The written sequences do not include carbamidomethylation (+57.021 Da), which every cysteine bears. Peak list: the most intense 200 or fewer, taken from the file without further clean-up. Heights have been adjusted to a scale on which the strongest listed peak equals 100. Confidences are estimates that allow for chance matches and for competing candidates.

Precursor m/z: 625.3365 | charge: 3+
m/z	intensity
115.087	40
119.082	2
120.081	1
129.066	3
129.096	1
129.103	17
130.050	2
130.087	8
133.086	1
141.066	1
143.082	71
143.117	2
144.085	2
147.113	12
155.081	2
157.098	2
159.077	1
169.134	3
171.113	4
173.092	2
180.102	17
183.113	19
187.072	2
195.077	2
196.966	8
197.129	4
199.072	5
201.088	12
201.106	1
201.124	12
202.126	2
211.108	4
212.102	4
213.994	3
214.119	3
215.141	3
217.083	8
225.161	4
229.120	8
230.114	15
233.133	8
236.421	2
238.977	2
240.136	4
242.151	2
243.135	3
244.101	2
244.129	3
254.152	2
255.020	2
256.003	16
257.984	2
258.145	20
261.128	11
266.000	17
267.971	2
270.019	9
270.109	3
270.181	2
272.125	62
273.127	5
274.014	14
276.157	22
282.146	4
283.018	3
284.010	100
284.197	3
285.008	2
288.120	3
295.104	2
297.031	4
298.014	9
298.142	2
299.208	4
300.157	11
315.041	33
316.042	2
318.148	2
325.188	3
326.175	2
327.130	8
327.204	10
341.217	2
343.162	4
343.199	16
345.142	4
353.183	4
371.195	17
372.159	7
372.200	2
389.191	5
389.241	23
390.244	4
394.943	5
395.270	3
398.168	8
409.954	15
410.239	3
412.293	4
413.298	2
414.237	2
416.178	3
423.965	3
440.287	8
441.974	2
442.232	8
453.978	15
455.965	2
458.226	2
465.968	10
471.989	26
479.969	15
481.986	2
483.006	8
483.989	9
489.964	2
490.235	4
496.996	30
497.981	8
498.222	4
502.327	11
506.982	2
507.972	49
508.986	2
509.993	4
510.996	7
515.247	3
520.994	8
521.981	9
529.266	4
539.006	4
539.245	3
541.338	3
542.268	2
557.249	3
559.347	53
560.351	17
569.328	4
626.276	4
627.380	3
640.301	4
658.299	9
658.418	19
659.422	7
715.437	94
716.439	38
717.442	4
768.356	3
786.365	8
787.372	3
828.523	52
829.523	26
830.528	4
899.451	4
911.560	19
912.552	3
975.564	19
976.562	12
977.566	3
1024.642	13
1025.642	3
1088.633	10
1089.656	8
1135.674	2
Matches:
1. AAEVADTQLM[+15.9949]LGVGLIEK	firm
Modified residues: oxidation on M10; Chemical formula: C81H140N20O28S; Theoretical neutral mass: 1872.9867 Da; Error: +0.5 ppm; Share of listed intensity explained: 59%; Protein: DENN domain-containing protein 10 (DENND10, Q8TCE6); Position in protein: 3-20; Precursor neutral mass: 1872.988 Da
Peaks accounted for: 715.437 = y_7+, 143.082 = b_2+, 272.125 = b_3+, 559.347 = y_5+, 828.523 = y_8+, 115.087 = a_2+, 716.439 = y_7+ 13C, 829.523 = y_8+ 13C, 389.241 = y_3+, 276.157 = y_2+, 258.145 = y_2-H2O+, 911.560 = y_9-CH4SO+, 975.564 = y_9+, 658.418 = y_6+, 560.351 = y_5+ 13C, 129.103 = y_1-H2O+, 371.195 = b_4+, 343.199 = a_4+, 230.114 = internal TQ, 1024.642 = y_10-CH4SO+, 201.124 = internal EV-CO, 147.113 = y_1+, 976.562 = y_9+ 13C, 201.088 = internal AE, 502.327 = y_4+, 261.128 = internal LM[+15.9949], 300.157 = internal AEV, 327.204 = internal LGVG, 1088.633 = y_10+, 233.133 = internal LM[+15.9949]-CO, 217.083 = internal DT, 130.087 = y_1-NH3+, 786.365 = b_8+, 327.130 = internal DTQ-H2O, 229.120 = internal EV, 442.232 = b_5+, 659.422 = y_6+ 13C, 199.072 = internal DT-H2O, 273.127 = b_3+ 13C, 830.528 = y_8+ 13C2, 717.442 = y_7+ 13C2, 899.451 = b_9+, 345.142 = internal DTQ, 282.146 = internal AEV-H2O, 390.244 = y_3+ 13C, 171.113 = internal VA, 490.235 = internal TQLM[+15.9949], 353.183 = b_4-H2O+, 640.301 = b_7-H2O+, 212.102 = internal TQ-H2O, 211.108 = internal EV-H2O, 284.197 = internal GLI, 215.141 = internal IE-CO, 244.129 = a_3+, 288.120 = internal ADT, 541.338 = y_5-H2O+, 977.566 = y_9+ 13C2, 243.135 = internal IE, 214.119 = internal GVG, 1025.642 = y_10-CH4SO+ 13C, 270.109 = internal ADT-H2O, 787.372 = b_8+ 13C, 768.356 = b_8-H2O+, 539.245 = b_6-H2O+, 416.178 = internal ADTQ, 318.148 = internal M[+15.9949]LG, 270.181 = internal LGV, 144.085 = b_2+ 13C, 372.200 = b_4+ 13C, 458.226 = internal DTQL, 173.092 = internal AE-CO, 414.237 = a_5+, 187.072 = internal AD, 143.117 = internal VA-CO, 242.151 = internal QL, 202.126 = internal EV-CO 13C, 157.098 = internal GV, 159.077 = internal AD-CO

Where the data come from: The analysed material came from Homo sapiens. These are HCD spectra.